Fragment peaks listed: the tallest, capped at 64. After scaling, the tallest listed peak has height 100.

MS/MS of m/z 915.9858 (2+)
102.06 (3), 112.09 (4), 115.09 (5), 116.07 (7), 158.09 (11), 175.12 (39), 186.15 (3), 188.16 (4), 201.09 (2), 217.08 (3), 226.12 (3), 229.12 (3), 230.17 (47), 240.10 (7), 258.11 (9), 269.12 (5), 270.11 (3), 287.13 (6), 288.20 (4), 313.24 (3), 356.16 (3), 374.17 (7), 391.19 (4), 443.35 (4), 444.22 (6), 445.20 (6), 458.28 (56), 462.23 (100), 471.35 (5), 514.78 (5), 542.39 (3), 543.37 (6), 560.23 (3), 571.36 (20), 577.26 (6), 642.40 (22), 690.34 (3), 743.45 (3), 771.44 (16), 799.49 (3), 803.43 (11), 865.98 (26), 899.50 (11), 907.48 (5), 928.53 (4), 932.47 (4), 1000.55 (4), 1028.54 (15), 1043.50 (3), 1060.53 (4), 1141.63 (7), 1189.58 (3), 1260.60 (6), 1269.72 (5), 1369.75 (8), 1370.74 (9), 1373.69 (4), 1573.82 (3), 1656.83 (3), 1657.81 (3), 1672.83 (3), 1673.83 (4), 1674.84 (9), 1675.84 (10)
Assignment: (+229.16)-K(+100.02)IAEQELLDASER
Probability correct: 0.90
Modifications: a TMT 6/10/11-plex tag on the N-terminus and succinylation on K1
Formula: C75[13C]4H132N19[15N]O29
Precursor mass error: -0.2 ppm
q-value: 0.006
Observed mass: 1829.957 Da
Residues whose order the peaks leave open: S11-E12
Labelled peaks:
102.06 3 Imm-E
112.09 4 Imm-R-NH3
115.09 5 n/a
116.07 7 n/a
158.09 11 y1-NH3
175.12 39 y1
186.15 3 n/a
188.16 4 n/a
201.09 2 AE internal
217.08 3 SE internal
226.12 3 n/a
229.12 3 LD internal
230.17 47 whole tag
240.10 7 EQ-H2O internal
258.11 9 EQ internal
269.12 5 n/a
270.11 3 n/a
287.13 6 y2-NH3
288.20 4 n/a
313.24 3 n/a
356.16 3 n/a
374.17 7 y3-NH3
391.19 4 y3
443.35 4 n/a
444.22 6 y4-H2O
445.20 6 y4-NH3
458.28 56 b1
462.23 100 y4
471.35 5 n/a
514.78 5 b6²⁺
542.39 3 n/a
543.37 6 a2
560.23 3 y5-NH3
571.36 20 b2
577.26 6 y5
642.40 22 b3
690.34 3 y6
743.45 3 a4
771.44 16 b4
799.49 3 n/a
803.43 11 y7
865.98 26 n/a
899.50 11 b5
907.48 5 parent-NH3²⁺
928.53 4 n/a
932.47 4 y8
1000.55 4 a6
1028.54 15 b6
1043.50 3 y9-NH3
1060.53 4 y9
1141.63 7 b7
1189.58 3 y10
1260.60 6 y11
1269.72 5 n/a
1369.75 8 b9
1370.74 9 b9 iso1
1373.69 4 y12
1573.82 3 n/a
1656.83 3 n/a
1657.81 3 n/a
1672.83 3 n/a
1673.83 4 n/a
1674.84 9 n/a
1675.84 10 n/a

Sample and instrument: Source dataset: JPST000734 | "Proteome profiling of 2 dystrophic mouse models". The sample was prepared from Mus musculus. Protease used: trypsin. Recorded with HCD fragmentation (instrument: Q Exactive).